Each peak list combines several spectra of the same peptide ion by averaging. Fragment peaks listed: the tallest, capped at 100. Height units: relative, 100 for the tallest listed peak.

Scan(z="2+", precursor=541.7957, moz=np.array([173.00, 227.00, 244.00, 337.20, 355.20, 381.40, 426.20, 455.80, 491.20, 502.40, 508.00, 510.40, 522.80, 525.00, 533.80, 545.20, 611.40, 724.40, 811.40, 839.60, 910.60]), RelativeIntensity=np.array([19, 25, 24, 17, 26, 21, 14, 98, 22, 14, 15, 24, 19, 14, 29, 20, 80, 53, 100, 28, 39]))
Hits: {"TAVSITEHPK": "confident, 99%"}
Mods: none
Molecular formula: C47H79N13O16
Theoretical neutral mass: 1081.5768 Da
Matched intensity: 72%
Cleavages seen: 8 of 9
Residues whose order the peaks leave open: P9-K10
Labelled peaks:
173.00 → b2+
244.00 → y2+ or a3+
381.40 → y3+
455.80 → y8++
491.20 → y9++
510.40 → y4+
611.40 → y5+
724.40 → y6+
811.40 → y7+
839.60 → b8+
910.60 → y8+

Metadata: Sample origin: Danio rerio. Ions fragmented via CID. Fragments were measured at unit resolution, so match them within 0.5 m/z.